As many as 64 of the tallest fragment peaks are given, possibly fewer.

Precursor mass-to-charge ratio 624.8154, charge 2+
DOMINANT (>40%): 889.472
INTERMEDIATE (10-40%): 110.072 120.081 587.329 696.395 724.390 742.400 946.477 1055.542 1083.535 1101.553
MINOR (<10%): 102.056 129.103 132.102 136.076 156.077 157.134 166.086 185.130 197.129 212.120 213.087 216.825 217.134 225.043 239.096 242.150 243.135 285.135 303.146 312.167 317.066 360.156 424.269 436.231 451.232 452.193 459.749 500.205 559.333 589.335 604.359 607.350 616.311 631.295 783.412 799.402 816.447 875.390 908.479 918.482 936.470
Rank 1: FPDPRGLYHF 98%
Theoretical neutral mass: 1247.6087 Da
Error: +6.0 ppm
Explained intensity: 72%
Bond coverage: 5 of 9
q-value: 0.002
Protein: Adhesion G-protein coupled receptor G1 (ADGRG1, Q9Y653)
Organism: Homo sapiens
Observed mass: 1247.616 Da
Residues whose order the peaks leave open: P2-D3, P4-L7
Fragment assignments: y1 = 166.086; y2 = 303.146; y7 = 889.472; y9 = 1101.553; b3 = 360.156; b7 = 783.412; b8 = 946.477; b9 = 1083.535; y2-H2O = 285.135; a2 = 217.134; a8 = 918.482; a9 = 1055.542; internal-PD = 213.087; internal-PRGL = 424.269; internal-PRGLY = 587.329; internal-PRGLYH = 724.390; imm. H = 110.072; imm. F = 120.081; imm. Y = 136.076

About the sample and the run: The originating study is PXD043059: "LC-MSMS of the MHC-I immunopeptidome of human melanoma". Species of origin: Homo sapiens. Conditions of this sample: extract: MHC class I immunoprecipitated peptides. Was there a digestion step? No, the peptides were measured without protease treatment. Instrument of acquisition: orbitrap.